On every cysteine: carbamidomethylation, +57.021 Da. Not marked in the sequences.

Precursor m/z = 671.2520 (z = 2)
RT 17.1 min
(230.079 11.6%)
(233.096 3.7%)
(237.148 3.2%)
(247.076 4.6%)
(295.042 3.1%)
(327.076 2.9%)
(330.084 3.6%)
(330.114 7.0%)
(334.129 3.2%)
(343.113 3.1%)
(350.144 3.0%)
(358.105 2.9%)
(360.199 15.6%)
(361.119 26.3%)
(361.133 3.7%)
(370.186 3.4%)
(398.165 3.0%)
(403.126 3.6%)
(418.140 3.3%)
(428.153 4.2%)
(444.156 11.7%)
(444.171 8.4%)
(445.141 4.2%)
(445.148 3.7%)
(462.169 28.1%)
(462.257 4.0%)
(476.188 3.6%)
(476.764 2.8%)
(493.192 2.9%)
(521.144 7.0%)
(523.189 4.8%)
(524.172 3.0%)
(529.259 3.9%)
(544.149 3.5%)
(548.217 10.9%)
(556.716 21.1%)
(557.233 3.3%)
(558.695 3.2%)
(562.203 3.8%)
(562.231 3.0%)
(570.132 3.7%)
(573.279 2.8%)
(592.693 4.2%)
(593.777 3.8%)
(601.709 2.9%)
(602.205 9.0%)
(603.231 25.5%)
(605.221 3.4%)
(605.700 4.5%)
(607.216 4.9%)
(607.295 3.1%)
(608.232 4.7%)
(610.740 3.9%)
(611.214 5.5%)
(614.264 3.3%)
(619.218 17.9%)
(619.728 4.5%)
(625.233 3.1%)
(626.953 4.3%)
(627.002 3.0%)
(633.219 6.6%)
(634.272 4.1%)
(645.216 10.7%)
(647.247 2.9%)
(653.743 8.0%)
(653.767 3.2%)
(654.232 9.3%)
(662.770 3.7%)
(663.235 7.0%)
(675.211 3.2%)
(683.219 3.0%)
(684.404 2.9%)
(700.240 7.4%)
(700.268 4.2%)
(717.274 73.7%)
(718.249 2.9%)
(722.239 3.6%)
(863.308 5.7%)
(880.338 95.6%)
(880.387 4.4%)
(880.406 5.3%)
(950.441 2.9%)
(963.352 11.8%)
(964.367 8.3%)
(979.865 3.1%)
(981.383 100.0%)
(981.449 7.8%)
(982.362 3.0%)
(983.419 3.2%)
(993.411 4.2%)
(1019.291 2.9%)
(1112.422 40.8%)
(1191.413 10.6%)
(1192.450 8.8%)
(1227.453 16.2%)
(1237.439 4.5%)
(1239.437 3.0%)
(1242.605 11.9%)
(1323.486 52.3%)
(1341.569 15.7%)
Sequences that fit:
1. NDMTYNY[+79.9663]ANR: 99%
Chemical formula: C52H77N16O22PS
Mass error: +2.8 ppm
Share of listed intensity explained: 55%
Backbone bonds with an ion: 7 of 9
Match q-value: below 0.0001
Protein's organism: Homo sapiens
Precursor neutral mass: 1340.489 Da
Stretches of unproven order: A8-R10
Explained peaks: y_3 360.20 | y_4 603.23 | y_5 717.27 | y_6 880.34 | y_7 981.38 | y_8 1112.42 | y_8^2 556.72 | y_9 1227.45 | b_2 230.08 | b_3 361.12 | b_4 462.17 | b_5 625.23 | y_5-NH3 700.24 | y_6-NH3 863.31 | y_7-NH3 964.37 | y_9-H2O^2 605.22 | b_3-H2O 343.11 | b_4-H2O 444.16 | b_4-NH3 445.14 | b_5-H2O 607.22 | b_6-NH3 722.24 | internal-MT 233.10 | internal-DM 247.08 | internal-YNY[+79.9663] 521.14

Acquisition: The sample is from Homo sapiens. The sample: strain: HEK293T; material: cell lysate; extract: TiO2 phosphopeptide enrichment. Digestion enzyme: trypsin.